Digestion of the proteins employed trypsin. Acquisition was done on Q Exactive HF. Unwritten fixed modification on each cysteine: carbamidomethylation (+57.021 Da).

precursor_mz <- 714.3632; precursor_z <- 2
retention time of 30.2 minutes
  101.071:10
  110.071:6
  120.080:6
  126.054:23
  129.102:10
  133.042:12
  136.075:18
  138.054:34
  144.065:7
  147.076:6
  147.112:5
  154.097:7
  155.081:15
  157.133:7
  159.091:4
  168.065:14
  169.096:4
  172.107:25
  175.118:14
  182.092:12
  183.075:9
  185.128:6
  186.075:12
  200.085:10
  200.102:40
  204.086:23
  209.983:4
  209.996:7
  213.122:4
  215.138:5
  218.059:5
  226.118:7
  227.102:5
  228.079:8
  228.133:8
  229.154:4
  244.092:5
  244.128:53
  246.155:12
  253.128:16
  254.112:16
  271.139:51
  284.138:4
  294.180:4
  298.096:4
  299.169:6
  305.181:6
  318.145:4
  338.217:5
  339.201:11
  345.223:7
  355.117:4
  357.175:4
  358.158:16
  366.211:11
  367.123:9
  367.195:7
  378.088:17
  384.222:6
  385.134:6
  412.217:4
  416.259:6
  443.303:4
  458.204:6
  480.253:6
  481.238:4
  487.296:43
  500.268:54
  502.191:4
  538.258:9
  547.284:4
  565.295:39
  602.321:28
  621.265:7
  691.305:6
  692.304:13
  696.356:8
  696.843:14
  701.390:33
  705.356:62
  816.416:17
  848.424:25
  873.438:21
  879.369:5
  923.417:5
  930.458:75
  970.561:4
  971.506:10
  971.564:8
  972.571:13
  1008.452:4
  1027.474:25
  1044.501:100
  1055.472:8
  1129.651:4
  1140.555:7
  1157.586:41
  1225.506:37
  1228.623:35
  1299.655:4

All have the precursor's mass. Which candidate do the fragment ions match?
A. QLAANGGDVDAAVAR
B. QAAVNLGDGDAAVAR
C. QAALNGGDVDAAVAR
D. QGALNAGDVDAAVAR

(C)
Matching the b and y ions to the spectrum gives 13 for A, 11 for B, 17 for C and 10 for D.

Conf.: 99%
Explained peaks:
y1: 175.118
y2: 246.155
y3: 345.223
y4: 416.259
y5: 487.296
y6: 602.321
y7: 701.390
y8: 816.416
y9: 873.438
y10: 930.458
y11: 1044.501
y12: 1157.586
y13: 1228.623
y14: 1299.655
b2: 200.102
b3: 271.139
b4: 384.222
y11-17: 1027.474
y12-17: 1140.555
b2-18: 182.092
b2-17: 183.075
b3-18: 253.128
b3-17: 254.112
b4-18: 366.211
b4-17: 367.195
b5-18: 480.253
b5-17: 481.238
b6-17: 538.258
b10-18: 923.417
a1: 101.071
a2: 172.107
p-18^2: 705.356
int(AL-28): 157.133
int(AL): 185.128
int(LN): 228.133
int(ALN): 299.169
int(VDAA): 357.175